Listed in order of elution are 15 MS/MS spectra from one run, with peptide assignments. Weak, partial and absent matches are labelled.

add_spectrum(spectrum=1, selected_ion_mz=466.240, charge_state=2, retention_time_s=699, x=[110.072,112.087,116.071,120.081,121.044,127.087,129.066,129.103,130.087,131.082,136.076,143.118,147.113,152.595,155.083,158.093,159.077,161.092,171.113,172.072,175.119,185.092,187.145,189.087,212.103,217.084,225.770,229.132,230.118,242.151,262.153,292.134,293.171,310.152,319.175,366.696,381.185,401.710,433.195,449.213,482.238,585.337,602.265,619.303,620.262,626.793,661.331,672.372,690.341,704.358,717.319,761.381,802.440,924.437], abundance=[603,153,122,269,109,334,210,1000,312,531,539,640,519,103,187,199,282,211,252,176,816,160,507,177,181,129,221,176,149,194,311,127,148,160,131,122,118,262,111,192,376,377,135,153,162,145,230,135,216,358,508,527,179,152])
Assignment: GIAAHYSGR - 0.90
Intensity explained: 35% | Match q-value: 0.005 | Residues whose order the peaks leave open: G1-I2, S7-G8
Peak annotations:
  110.07 imm(H)
  112.09 imm(R-NH3)
  136.08 imm(Y)
  143.12 a2
  158.09 y1-NH3
  171.11 b2
  175.12 y1
  242.15 b3
  310.15 y5^2+
  319.18 y3
  381.19 y7^2+
  482.24 y4
  602.27 y5-NH3
  619.30 y5
  690.34 y6
  761.38 y7

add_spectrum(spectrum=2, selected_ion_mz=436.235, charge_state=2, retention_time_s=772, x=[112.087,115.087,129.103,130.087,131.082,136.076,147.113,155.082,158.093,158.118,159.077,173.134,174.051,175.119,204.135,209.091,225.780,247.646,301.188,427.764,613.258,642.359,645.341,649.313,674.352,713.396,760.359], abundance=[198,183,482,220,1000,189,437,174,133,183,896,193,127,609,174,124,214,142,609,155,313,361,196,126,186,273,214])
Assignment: SAAGGLNPGK - 0.90
Intensity explained: 57% | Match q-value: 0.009 | Residues whose order the peaks leave open: S1-A2, G4-N7
Peak annotations:
  129.10 y1-H2O
  130.09 y1-NH3
  131.08 a2
  147.11 y1
  155.08 internal-PG
  159.08 b2
  204.14 y2
  301.19 y3
  642.36 y7
  713.40 y8

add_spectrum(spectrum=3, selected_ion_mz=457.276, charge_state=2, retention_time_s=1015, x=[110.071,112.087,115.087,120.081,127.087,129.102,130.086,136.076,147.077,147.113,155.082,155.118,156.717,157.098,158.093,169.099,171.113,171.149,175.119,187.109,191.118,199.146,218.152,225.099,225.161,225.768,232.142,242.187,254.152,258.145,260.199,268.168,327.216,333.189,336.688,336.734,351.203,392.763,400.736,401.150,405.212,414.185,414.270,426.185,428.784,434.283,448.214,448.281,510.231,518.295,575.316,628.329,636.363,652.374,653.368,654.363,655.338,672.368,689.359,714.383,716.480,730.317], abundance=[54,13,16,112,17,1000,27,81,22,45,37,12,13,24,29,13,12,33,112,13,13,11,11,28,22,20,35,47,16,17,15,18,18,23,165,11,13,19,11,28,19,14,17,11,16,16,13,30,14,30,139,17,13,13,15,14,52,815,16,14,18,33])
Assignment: unidentified

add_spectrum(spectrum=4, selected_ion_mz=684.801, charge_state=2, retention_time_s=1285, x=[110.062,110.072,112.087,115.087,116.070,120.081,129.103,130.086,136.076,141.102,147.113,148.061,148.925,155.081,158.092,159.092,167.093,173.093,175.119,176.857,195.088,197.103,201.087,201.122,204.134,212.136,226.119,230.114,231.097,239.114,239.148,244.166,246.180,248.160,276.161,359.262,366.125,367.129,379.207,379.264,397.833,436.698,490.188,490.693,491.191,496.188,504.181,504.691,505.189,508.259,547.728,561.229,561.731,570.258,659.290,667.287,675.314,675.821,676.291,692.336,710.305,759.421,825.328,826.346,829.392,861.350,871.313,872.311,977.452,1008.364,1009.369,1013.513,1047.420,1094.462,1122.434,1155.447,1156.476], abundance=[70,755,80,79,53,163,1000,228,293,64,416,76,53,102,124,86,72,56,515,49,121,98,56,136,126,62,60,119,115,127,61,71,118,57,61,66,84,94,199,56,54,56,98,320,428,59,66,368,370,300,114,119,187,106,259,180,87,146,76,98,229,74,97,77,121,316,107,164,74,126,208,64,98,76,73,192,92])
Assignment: GRGSWDSDEGFR - 0.85; else something else - 0.15
Intensity explained: 22% | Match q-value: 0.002 | Residues whose order the peaks leave open: G1-W5, S7-D8
Peak annotations:
  112.09 imm(R-NH3)
  120.08 imm(F)
  158.09 y1-NH3
  159.09 imm(W)
  175.12 y1
  197.10 b2-NH3
  379.21 y3
  508.26 y4
  659.29 b6
  676.29 p-NH3^2+
  710.31 y6
  825.33 y7
  861.35 b8
  1047.42 b10

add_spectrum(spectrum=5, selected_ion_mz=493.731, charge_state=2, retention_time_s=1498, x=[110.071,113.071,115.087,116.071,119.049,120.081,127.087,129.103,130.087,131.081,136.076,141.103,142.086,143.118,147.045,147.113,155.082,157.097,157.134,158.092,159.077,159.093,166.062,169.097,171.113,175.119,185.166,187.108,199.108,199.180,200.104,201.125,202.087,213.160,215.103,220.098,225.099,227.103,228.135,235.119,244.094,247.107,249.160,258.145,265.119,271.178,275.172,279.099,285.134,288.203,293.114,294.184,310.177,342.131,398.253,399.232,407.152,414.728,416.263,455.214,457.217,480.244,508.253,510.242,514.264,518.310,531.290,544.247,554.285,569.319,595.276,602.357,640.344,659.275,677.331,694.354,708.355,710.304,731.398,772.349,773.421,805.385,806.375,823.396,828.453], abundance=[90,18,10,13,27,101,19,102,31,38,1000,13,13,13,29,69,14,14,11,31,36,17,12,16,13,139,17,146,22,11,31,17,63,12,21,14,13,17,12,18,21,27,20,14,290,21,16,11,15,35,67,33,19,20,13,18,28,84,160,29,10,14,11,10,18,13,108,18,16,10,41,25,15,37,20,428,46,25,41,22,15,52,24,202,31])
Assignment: YEYDQLR - 0.95
Intensity explained: 59% | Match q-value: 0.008 | Residues whose order the peaks leave open: none
Peak annotations:
  136.08 imm(Y)
  158.09 y1-NH3
  175.12 y1
  244.09 internal-DQ
  265.12 a2
  271.18 y2-NH3
  279.10 internal-YD
  288.20 y2
  293.11 b2
  398.25 y3-H2O
  399.23 y3-NH3
  416.26 y3
  514.26 y4-NH3
  531.29 y4
  677.33 y5-NH3
  694.35 y5
  805.39 y6-H2O
  806.38 y6-NH3
  823.40 y6

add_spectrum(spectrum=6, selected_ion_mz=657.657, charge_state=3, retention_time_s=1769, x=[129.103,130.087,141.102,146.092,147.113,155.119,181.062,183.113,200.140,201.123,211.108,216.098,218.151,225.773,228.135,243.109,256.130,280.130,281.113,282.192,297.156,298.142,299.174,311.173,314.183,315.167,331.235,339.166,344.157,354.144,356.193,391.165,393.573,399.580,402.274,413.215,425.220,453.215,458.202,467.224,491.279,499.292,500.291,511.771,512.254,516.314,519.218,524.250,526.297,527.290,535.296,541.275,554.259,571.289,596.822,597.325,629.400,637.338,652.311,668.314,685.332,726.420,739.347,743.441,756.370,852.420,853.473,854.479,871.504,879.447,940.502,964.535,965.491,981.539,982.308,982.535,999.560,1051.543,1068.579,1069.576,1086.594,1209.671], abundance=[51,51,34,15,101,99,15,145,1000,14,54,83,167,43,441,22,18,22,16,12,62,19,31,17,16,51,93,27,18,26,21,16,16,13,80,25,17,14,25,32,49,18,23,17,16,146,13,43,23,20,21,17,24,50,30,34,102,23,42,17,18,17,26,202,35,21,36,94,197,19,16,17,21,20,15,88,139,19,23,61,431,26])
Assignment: no peptide assigned
Some peaks fit a peptide that may have been co-isolated: NLSQQNLNALAK (2+), giving y1 147.11, y2 218.15, b2 228.14, b3 315.17, y3 331.24, y4 402.27, y5 516.31, y6 629.40, y7 743.44, y8 871.50, y9 999.56, y10 1086.59

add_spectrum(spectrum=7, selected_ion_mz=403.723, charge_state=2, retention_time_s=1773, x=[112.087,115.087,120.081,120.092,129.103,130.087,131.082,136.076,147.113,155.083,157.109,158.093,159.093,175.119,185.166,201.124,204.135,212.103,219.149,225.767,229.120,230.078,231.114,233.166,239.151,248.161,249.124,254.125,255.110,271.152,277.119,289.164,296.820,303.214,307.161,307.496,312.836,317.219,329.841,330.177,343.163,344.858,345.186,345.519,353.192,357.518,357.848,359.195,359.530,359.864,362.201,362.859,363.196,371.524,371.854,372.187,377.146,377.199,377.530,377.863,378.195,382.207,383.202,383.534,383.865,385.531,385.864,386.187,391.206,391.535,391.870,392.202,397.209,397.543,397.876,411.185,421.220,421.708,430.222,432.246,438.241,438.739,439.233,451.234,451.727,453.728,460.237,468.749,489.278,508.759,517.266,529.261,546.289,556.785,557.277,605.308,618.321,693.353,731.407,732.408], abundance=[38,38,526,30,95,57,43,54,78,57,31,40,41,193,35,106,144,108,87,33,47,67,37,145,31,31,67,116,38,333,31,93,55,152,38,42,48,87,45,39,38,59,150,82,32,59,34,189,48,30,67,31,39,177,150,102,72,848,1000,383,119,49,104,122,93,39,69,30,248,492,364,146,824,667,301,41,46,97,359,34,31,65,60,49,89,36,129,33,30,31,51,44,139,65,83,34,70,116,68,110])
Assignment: unidentified

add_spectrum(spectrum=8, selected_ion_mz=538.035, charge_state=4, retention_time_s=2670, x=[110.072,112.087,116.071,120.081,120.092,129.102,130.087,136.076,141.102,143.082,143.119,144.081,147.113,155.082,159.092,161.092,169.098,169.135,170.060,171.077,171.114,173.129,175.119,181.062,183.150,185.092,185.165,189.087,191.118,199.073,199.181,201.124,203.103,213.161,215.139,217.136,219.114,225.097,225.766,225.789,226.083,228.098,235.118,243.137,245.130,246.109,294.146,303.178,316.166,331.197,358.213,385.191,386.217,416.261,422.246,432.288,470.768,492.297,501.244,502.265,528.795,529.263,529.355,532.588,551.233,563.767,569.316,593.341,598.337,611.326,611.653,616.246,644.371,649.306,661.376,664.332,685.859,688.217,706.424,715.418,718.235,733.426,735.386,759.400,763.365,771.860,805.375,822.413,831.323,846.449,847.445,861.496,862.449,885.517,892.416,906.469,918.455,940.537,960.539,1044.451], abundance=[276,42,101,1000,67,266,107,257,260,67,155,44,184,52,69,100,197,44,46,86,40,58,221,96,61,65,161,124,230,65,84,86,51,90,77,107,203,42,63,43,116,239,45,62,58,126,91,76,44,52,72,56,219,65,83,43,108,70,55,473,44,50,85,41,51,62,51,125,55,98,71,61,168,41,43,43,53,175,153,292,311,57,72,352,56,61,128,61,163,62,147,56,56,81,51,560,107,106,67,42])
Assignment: FAVPLDHSSPSAPHITVFAR - 0.90
Intensity explained: 23% | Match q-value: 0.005 | From protein: AB hydrolase-1 domain-containing protein (CFC21_101211, A0A9R1M2P2) | Species: Triticum aestivum | Residues whose order the peaks leave open: F1-A2, P4-S9, P10-A12, V17-A19
Peak annotations:
  110.07 imm(H)
  112.09 imm(R-NH3)
  120.08 imm(F)
  175.12 y1
  191.12 a2
  219.11 b2
  422.25 y7^2+
  470.77 y8^2+
  492.30 y4
  593.34 y5
  598.34 y11^2+
  611.33 y17^3+
  706.42 y6
  940.54 y8
Apparently also in the isolation window: APFDDLIQR (2+), giving b2 169.10, y2 303.18, b3 316.17, y3 416.26, y5 644.37, y6 759.40, y7 906.47

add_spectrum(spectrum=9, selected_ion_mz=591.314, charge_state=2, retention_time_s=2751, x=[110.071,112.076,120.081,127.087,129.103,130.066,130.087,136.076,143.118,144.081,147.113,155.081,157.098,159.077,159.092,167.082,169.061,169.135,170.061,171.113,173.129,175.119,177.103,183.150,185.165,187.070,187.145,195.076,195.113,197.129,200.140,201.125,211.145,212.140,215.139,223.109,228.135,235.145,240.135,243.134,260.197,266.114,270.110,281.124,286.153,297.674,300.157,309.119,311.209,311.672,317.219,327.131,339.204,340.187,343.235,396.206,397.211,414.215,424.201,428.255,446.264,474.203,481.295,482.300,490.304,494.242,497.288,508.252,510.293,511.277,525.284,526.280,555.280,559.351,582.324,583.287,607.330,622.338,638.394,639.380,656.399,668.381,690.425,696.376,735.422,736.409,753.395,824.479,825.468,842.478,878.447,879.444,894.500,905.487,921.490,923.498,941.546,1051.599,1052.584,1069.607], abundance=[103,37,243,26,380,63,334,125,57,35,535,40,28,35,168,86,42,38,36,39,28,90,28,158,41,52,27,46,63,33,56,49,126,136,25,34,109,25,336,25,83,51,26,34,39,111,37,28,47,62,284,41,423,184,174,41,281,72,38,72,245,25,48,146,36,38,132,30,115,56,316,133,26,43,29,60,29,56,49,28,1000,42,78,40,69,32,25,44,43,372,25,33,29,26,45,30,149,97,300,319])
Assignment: EGTGFVTFPVK - 0.95
Intensity explained: 22% | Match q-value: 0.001 | From protein: DNA-directed RNA polymerase subunit (LOC123055038, W5A2U5) | Species: Triticum aestivum | Residues whose order the peaks leave open: G4-F5, V6-T7, P9-V10
Peak annotations:
  120.08 imm(F)
  129.10 y1-H2O
  130.09 y1-NH3
  147.11 y1
  159.08 a2
  169.06 b2-H2O
  187.07 b2
  270.11 b3-H2O
  327.13 b4-H2O
  343.24 y3
  474.20 b5-H2O
  490.30 y4
  690.43 y6
  894.50 y8
  1052.58 y10

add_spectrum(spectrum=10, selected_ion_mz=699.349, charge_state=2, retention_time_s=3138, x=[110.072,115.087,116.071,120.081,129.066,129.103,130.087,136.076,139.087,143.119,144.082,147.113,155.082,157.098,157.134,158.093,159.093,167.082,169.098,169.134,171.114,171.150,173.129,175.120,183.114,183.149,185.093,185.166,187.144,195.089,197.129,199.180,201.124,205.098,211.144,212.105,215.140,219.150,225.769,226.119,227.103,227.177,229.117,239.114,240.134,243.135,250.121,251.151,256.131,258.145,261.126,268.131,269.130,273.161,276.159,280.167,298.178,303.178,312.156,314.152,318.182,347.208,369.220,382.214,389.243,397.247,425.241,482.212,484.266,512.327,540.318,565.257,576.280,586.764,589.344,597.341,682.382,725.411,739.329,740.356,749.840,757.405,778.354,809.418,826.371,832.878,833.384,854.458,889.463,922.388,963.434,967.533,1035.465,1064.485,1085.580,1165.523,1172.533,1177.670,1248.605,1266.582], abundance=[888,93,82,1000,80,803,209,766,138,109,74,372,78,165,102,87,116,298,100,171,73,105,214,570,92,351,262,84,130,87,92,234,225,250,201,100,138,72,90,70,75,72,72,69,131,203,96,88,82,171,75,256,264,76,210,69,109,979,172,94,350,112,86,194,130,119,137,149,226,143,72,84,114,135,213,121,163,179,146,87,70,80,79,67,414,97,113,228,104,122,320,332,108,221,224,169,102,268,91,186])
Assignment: no reliable match

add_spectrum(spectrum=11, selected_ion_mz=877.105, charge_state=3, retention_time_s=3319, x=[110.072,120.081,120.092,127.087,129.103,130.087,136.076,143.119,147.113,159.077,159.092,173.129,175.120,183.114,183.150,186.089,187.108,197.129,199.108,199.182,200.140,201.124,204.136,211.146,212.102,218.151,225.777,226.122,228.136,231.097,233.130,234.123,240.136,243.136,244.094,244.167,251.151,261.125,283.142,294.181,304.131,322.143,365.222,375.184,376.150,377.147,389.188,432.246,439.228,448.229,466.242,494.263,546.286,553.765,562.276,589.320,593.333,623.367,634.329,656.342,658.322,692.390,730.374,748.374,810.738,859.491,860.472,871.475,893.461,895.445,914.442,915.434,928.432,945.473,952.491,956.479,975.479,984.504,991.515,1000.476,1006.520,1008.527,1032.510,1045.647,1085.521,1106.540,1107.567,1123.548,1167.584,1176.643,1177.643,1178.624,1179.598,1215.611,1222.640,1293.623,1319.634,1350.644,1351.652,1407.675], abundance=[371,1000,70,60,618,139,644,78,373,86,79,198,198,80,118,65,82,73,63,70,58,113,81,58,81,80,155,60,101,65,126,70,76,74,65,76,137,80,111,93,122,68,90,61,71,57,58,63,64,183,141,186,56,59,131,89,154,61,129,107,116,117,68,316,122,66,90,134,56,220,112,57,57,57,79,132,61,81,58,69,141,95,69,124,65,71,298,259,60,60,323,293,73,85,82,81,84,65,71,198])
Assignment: not identified

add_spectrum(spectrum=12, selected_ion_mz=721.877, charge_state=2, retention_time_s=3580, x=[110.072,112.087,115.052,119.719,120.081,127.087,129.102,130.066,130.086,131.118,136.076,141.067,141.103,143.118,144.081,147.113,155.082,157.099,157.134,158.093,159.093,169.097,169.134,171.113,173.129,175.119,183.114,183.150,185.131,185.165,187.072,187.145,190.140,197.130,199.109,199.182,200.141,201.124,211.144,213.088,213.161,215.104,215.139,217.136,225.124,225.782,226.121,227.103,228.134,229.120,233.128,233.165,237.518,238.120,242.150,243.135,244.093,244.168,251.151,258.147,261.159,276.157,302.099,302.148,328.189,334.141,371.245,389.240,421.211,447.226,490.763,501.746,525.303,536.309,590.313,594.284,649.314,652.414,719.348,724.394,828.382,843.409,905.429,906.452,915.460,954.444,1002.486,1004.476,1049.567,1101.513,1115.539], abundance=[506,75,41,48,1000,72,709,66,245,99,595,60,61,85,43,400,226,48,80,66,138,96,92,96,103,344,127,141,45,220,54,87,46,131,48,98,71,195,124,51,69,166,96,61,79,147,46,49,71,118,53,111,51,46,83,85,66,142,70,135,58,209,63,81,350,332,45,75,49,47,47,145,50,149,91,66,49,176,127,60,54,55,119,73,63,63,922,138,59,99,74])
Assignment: VDLLPWEQMGVR - 0.95
Intensity explained: 21% | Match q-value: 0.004 | Residues whose order the peaks leave open: V1-D2, Q8-V11
Peak annotations:
  112.09 imm(R-NH3)
  158.09 y1-NH3
  159.09 imm(W)
  175.12 y1
  215.10 b2
  328.19 b3
  501.75 y8^2+
  590.31 y5
  719.35 y6
  724.39 b6
  905.43 y7
  1002.49 y8

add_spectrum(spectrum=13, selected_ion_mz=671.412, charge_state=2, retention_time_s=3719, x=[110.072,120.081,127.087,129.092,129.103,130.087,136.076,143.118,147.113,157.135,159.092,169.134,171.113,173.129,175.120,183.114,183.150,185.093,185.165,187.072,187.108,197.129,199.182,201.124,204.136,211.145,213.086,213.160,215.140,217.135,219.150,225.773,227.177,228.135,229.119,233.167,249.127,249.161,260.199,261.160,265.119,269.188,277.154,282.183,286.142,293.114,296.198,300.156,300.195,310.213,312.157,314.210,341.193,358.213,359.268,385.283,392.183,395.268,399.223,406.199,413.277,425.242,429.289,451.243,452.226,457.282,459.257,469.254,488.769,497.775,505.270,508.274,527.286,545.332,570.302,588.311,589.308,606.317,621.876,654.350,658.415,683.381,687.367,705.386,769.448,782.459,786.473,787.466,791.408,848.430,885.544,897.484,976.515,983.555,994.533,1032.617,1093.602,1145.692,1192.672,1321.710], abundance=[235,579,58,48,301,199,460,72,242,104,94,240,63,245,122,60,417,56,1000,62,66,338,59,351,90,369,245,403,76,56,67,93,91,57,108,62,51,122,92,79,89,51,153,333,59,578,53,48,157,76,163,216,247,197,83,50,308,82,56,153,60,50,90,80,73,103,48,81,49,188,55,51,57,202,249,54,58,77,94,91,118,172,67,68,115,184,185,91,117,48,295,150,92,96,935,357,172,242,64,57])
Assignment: no peptide assigned

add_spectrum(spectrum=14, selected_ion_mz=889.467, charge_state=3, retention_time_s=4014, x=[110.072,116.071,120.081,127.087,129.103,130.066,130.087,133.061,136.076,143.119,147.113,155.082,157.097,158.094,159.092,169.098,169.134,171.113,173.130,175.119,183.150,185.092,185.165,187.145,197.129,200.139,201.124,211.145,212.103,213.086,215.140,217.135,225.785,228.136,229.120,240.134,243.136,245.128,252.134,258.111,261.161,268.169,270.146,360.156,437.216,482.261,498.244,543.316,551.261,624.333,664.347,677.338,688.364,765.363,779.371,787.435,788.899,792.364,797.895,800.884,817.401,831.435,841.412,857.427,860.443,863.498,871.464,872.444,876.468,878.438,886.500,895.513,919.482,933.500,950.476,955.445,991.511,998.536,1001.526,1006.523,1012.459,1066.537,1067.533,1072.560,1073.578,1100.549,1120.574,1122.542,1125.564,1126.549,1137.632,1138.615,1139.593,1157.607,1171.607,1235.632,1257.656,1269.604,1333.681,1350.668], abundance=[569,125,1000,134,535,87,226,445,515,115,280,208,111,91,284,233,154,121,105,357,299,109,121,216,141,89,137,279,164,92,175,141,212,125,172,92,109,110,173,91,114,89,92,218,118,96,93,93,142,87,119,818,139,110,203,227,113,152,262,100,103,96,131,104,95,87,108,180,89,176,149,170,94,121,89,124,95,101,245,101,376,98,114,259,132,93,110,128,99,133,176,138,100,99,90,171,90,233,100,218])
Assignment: not identified

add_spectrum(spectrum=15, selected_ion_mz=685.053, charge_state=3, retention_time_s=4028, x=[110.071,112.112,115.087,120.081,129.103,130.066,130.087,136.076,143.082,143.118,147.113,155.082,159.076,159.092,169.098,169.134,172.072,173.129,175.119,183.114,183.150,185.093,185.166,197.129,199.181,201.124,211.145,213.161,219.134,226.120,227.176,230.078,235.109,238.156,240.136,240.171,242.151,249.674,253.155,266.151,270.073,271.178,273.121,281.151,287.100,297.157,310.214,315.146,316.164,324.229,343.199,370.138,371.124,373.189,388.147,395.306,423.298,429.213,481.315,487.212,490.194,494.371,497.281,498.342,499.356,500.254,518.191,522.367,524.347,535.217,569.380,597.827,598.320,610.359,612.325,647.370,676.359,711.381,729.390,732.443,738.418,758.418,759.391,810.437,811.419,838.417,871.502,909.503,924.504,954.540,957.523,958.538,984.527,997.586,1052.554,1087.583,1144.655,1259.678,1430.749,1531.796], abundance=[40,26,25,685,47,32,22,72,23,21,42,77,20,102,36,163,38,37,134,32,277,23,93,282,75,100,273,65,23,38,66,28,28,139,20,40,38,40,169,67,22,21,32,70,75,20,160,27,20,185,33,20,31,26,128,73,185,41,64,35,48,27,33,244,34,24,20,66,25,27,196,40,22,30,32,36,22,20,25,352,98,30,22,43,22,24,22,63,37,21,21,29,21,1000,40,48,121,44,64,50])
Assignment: no reliable match

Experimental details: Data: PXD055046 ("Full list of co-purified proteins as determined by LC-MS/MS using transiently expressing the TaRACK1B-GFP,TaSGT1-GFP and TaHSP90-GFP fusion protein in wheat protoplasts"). The sample comes from Triticum aestivum. Protoplasts harvested 16 h after transfection, lysed, immunoprecipitated on beads, glycine elution; SDS lysis, overnight trypsin digestion, C18 desalting; nanoLC (Easy nLC) Q Exactive LC-MS/MS, data-dependent acquisition. The proteins had been digested by trypsin. Note that fragmentation was by HCD.